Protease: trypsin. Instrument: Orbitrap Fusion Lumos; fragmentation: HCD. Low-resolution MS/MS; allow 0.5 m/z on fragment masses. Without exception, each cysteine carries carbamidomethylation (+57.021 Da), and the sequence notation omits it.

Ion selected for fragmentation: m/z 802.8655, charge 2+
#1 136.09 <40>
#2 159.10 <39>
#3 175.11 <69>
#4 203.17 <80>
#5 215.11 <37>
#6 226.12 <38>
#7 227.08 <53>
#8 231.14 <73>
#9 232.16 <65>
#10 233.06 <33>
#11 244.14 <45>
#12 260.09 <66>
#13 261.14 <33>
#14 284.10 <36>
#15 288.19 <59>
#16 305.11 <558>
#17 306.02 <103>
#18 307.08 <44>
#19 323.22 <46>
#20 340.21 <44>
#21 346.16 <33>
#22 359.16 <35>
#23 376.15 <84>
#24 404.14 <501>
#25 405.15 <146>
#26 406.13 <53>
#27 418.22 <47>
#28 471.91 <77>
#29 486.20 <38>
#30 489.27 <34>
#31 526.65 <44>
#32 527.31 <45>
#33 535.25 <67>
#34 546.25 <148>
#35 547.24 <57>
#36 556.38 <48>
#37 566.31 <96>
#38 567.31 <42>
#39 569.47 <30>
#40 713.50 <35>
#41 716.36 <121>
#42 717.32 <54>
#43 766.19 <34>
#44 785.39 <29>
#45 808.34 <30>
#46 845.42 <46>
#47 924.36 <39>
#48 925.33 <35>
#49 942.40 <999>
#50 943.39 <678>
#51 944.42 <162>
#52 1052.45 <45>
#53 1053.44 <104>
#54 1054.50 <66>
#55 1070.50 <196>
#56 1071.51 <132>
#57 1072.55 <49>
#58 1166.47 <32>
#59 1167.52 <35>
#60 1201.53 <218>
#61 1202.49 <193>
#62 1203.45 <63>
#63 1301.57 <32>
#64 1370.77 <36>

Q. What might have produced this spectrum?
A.
#1 [Acetyl]-MMVMQPEGLGAGEGR (99%)

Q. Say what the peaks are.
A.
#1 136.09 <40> unknown
#2 159.10 <39> unknown
#3 175.11 <69> y1
#4 203.17 <80> unknown
#5 215.11 <37> y2-NH3
#6 226.12 <38> unknown
#7 227.08 <53> unknown
#8 231.14 <73> unknown
#9 232.16 <65> y2
#10 233.06 <33> unknown
#11 244.14 <45> unknown
#12 260.09 <66> unknown
#13 261.14 <33> unknown
#14 284.10 <36> unknown
#15 288.19 <59> unknown
#16 305.11 <558> b2
#17 306.02 <103> unknown
#18 307.08 <44> unknown
#19 323.22 <46> unknown
#20 340.21 <44> unknown
#21 346.16 <33> unknown
#22 359.16 <35> unknown
#23 376.15 <84> a3
#24 404.14 <501> b3
#25 405.15 <146> b3 iso1
#26 406.13 <53> unknown
#27 418.22 <47> y4
#28 471.91 <77> y10++
#29 486.20 <38> unknown
#30 489.27 <34> y5
#31 526.65 <44> unknown
#32 527.31 <45> unknown
#33 535.25 <67> b4
#34 546.25 <148> y6
#35 547.24 <57> y6 iso1
#36 556.38 <48> unknown
#37 566.31 <96> unknown
#38 567.31 <42> unknown
#39 569.47 <30> unknown
#40 713.50 <35> unknown
#41 716.36 <121> y8
#42 717.32 <54> y8 iso1
#43 766.19 <34> unknown
#44 785.39 <29> unknown
#45 808.34 <30> unknown
#46 845.42 <46> y9
#47 924.36 <39> y10-H2O
#48 925.33 <35> unknown
#49 942.40 <999> y10
#50 943.39 <678> y10 iso1
#51 944.42 <162> unknown
#52 1052.45 <45> y11-H2O
#53 1053.44 <104> y11-NH3
#54 1054.50 <66> y11-NH3 iso1
#55 1070.50 <196> y11
#56 1071.51 <132> y11 iso1
#57 1072.55 <49> unknown
#58 1166.47 <32> unknown
#59 1167.52 <35> unknown
#60 1201.53 <218> y12
#61 1202.49 <193> y12 iso1
#62 1203.45 <63> unknown
#63 1301.57 <32> unknown
#64 1370.77 <36> unknown

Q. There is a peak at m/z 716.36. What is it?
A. The ion y8 gives the peak at m/z 716.36; it corresponds to the last 8 residues (GLGAGEGR), charge 1+.

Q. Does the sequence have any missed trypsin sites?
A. No.

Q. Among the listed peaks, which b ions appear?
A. b2, b3 and b4.

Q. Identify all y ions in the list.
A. y1, y2, y4, y5, y6, y8, y9, y10, y11 and y12.